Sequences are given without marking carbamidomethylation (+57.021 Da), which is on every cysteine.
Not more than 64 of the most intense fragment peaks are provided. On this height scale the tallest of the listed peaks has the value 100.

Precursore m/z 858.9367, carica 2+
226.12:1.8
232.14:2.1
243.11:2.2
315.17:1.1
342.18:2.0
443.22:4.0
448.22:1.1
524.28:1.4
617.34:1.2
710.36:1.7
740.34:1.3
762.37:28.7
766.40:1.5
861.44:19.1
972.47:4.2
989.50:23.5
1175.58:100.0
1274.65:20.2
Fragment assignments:
ion	m/z
y(2)	232.14
NQ internal	243.11
b(3)	315.17
VNQ internal	342.18
b(4)	443.22
y(4)	448.22
b(5)-H2O	524.28
b(6)-H2O	710.36
y(8)	762.37
y(9)	861.44
y(10)-NH3	972.47
y(10)	989.50
y(11)	1175.58
y(12)	1274.65
Best candidate: TVNQVWQVGSAVTDGR, 99%
Molecular formula: C73H117N23O25 | Share of listed intensity explained: 97% | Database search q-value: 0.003 | Neutral mass: 1715.859 Da | Order taken from the database: T1-N3, G9-V12, T13-D14, G15-R16

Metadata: Protein cleavage by trypsin. Note that the instrument was Q Exactive.